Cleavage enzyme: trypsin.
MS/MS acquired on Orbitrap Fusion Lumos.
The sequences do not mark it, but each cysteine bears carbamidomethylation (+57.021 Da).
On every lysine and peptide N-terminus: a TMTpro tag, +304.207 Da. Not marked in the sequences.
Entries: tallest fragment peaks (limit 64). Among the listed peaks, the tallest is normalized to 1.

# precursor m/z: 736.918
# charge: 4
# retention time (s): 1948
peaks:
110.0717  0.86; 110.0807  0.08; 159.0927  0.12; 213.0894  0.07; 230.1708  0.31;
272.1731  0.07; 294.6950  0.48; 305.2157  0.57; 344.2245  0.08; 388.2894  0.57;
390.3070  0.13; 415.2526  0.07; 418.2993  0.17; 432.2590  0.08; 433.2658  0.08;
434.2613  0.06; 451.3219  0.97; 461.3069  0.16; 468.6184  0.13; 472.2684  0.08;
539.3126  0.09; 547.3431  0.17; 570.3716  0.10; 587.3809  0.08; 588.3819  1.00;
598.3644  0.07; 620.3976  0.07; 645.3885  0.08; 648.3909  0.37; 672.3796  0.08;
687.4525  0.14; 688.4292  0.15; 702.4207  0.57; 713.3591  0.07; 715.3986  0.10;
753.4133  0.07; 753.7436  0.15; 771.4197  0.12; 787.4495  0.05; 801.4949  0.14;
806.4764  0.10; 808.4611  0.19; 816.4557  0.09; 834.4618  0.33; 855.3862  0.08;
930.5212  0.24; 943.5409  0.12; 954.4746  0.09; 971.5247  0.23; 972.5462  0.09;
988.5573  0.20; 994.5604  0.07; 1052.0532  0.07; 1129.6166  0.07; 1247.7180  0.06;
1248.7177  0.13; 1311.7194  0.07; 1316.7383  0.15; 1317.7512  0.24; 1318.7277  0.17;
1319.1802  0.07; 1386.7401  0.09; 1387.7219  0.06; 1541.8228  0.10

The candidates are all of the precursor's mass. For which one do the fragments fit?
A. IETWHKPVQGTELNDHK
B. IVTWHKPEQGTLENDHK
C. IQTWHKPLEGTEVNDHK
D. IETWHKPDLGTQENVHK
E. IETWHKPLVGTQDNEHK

D, which is IETWHKPDLGTQENVHK.

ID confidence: 99%
Fragment matches: 110.0717 Imm-H | 159.0927 Imm-W | 213.0894 internal-PD | 294.6950 y2++ | 305.2157 whole tag | 344.2245 y3++ | 390.3070 a1 | 418.2993 b1 | 451.3219 y1 | 468.6184 b6+++ | 539.3126 b8+++ | 547.3431 b2 | 570.3716 y2-H2O | 588.3819 y2 | 620.3976 a3 | 645.3885 internal-KPD | 648.3909 b3 | 672.3796 b12+++ | 687.4525 y3 | 702.4207 b6++ | 715.3986 b13+++ | 753.4133 b14+++ | 753.7436 b14+++ 13C | 771.4197 y11++ | 801.4949 y4 | 806.4764 a4 | 808.4611 b8++ | 816.4557 b4-H2O | 834.4618 b4 | 930.5212 y5 | 943.5409 a5 | 971.5247 b5 | 1129.6166 b14++ | 1311.7194 y9-H2O | 1541.8228 y11